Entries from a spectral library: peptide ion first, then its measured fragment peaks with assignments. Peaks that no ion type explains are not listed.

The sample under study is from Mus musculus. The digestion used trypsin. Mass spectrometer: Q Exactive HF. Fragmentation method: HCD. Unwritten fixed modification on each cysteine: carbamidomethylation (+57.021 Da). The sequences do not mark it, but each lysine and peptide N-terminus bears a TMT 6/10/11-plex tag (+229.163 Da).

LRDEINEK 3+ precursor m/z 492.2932
230.170 100 tag ion
307.695 21 b3^2
315.259 11 a1
343.255 13 b1
372.216 13 b4^2
376.276 53 y1
482.329 8 b2-17
487.308 8 y2-18
505.319 19 y2
597.356 55 b3-17
602.335 13 y3-17
614.383 9 b3
619.362 39 y3
726.399 46 b4-17
732.445 5 y4
743.426 4 b4
Probability: 99%

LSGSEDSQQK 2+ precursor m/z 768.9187
230.170 100 tag ion
315.259 20 a1
343.254 19 b1
376.275 17 y1
430.286 9 b2
487.308 9 b3
504.334 11 y2
546.345 3 a4
574.340 4 b4
632.393 4 y3
675.388 3 a5
703.382 6 b5
719.425 18 y4
818.410 23 b6
834.452 4 y5
905.441 5 b7
1005.506 3 a8
1033.498 4 b8
1107.545 3 y8
1161.562 5 b9
1194.581 7 y9
Probability: 99%

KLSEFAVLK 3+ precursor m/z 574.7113
120.081 27 immonium F
230.170 100 tag ion
376.276 60 y1
458.797 10 b4^2
489.360 45 y2
532.331 19 b5^2
567.851 7 b6^2
587.427 8 b1
588.428 9 y3
659.467 8 y4
806.533 15 y5
1063.653 6 b5
Probability: 99%